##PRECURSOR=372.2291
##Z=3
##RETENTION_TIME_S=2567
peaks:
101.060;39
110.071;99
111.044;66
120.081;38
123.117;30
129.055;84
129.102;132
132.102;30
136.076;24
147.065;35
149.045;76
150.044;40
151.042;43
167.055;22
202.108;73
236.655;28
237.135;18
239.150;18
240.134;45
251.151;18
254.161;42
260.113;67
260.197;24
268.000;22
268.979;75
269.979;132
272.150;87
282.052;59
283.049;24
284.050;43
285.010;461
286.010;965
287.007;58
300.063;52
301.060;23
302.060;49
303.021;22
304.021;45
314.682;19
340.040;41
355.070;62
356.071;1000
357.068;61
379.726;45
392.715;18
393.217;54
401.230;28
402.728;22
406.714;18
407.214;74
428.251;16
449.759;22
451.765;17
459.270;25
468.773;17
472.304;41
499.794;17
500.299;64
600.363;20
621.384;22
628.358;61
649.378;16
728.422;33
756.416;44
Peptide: RPFQVQVKL, 90%
Molecular formula: C52H87N15O12
Calculated mass: 1113.6659 Da
Error: -0.4 ppm
Explained intensity: 7%
Backbone bonds with an ion: 6 of 8
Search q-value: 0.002
Species: Homo sapiens
Measured neutral mass: 1113.665 Da
Order not shown by the fragments: R1-P2, Q4-V5
Annotated peaks: 120.08 [immonium F]; 132.10 [y1]; 237.14 [b2-NH3]; 254.16 [b2]; 260.20 [y2]; 314.68 [b5(2+)]; 401.23 [b3]; 600.36 [a5]; 628.36 [b5]; 728.42 [a6]; 756.42 [b6]

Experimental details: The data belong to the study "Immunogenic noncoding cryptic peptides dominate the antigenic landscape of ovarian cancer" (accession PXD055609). Species: Homo sapiens. Experimental condition: clinical group: metastatic ovarian cancer; extract: HLA class I immunopeptidome. The analysis was done without digesting the sample with a protease. Fragmentation: HCD; instrument: Orbitrap Eclipse.